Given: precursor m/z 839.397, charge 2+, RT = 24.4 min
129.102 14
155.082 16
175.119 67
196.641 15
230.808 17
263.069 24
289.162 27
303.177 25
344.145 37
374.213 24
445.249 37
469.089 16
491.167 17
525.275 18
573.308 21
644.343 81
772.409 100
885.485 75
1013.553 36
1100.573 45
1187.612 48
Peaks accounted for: y1+ = 175.119 | y2+ = 303.177 | y3+ = 374.213 | y4+ = 445.249 | y5+ = 573.308 | y6+ = 644.343 | y7+ = 772.409 | y8+ = 885.485 | y9+ = 1013.553 | y10+ = 1100.573 | y11+ = 1187.612 | b3+ = 344.145 | int(DM[Oxidation]) = 263.069
Interpretation: IDDM[Oxidation]SSQLQAQAAQR 0.99
Mods: oxidation on M4; Calculated mass: 1676.7788 Da; Matched intensity: 82%; Bonds covered: 12 of 14; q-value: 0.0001; Residues whose order the peaks leave open: I1-D3

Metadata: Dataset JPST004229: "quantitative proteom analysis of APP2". The sample derives from Arabidopsis thaliana. The sample was digested using trypsin. Setup: Orbitrap Exploris 480, HCD.